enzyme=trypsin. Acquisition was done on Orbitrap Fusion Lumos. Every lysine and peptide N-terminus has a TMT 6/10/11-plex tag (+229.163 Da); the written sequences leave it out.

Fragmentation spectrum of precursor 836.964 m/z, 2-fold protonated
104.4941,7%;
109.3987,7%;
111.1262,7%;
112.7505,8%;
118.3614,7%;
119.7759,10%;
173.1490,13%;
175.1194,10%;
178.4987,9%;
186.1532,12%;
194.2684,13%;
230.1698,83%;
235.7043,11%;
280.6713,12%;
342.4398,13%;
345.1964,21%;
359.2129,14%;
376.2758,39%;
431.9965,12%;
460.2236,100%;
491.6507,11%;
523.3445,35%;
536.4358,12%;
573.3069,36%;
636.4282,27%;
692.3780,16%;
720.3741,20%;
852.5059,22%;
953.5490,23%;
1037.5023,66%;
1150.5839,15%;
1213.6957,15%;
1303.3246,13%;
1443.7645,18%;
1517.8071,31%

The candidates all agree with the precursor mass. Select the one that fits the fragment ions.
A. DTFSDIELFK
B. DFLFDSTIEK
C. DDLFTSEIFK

(C)
Compare the matched b and y ions: 6 for A, 2 for B and 12 for C.

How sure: 99%
Interpreted peaks: 376.2758 is y1, 523.3445 is y2, 636.4282 is y3, 852.5059 is y5, 953.5490 is y6, 1213.6957 is y8, 345.1964 is b1, 460.2236 is b2, 573.3069 is b3, 720.3741 is b4, 1037.5023 is b7, 1150.5839 is b8, 692.3780 is a4, 230.1698 is intact tag